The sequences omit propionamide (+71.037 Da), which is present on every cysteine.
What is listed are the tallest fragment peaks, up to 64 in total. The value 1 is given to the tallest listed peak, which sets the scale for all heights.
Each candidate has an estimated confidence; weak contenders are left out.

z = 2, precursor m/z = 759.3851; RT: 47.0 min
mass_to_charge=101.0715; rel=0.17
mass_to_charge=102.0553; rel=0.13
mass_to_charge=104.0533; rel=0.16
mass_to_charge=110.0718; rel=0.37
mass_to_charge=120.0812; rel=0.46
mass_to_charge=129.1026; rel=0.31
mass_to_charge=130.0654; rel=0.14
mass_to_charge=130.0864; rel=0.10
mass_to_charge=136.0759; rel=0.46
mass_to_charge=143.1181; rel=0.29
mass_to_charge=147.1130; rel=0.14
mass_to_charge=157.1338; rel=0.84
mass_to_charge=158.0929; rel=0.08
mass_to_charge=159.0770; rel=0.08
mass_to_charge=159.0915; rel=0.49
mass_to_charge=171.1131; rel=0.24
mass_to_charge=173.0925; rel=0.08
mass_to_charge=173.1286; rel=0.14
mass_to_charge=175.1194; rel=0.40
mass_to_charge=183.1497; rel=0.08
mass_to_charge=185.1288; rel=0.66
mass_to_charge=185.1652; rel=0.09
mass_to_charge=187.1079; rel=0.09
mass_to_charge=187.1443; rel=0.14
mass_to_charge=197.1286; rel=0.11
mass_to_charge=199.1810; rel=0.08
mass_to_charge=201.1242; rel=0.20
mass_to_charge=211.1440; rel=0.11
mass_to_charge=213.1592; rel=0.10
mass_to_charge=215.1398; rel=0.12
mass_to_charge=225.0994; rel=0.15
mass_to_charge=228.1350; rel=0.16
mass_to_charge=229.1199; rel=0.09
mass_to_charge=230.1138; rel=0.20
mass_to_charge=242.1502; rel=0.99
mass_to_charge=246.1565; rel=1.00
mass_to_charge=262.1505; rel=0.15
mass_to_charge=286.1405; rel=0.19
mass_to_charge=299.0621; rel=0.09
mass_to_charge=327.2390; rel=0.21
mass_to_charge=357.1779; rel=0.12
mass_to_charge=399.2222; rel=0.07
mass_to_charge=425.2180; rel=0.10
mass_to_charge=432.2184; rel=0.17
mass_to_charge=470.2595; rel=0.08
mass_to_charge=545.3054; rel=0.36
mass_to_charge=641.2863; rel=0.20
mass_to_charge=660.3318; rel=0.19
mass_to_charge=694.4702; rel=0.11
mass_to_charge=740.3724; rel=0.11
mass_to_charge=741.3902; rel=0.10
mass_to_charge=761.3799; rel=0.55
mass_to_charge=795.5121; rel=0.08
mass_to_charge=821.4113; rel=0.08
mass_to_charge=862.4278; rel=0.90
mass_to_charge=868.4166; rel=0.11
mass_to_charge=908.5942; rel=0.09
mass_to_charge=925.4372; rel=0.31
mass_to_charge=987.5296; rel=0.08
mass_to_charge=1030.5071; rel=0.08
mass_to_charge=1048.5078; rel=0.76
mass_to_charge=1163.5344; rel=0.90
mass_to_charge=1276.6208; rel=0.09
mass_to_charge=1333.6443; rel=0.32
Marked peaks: 175.1194 y(1) +R | 246.1565 y(2) +A | 432.2184 y(4) +AD | 545.3054 y(5) +I | 660.3318 y(6) +D | 761.3799 y(7) +T | 862.4278 y(8) +T | 1048.5078 y(9) +W | 1163.5344 y(10) +D | 1276.6208 y(11) +L | 1333.6443 y(12) +G | 185.1288 b(2) +AL | 242.1502 b(3) +G | 470.2595 b(5) +LD | 158.0929 y(1)-NH3 | 157.1338 a(2) | 143.1181 int LG-CO | 171.1131 int LG | 201.1242 int LD-CO | 229.1199 int LD | 286.1405 int GLD | 399.2222 int LGLD | 159.0915 immonium W
Proposed peptide: ALGLDWTTDIADAR
Conf.: very strong
Calculated monoisotopic mass: 1516.7522 Da
Error: +2.3 ppm
Cleavages seen: 11 of 13
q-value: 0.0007
Peptide ends: one end was not made by the enzyme
Order taken from the database: A1-L2, A11-D12

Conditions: The proteins underwent trypsin digestion. The measurements were made on Q Exactive.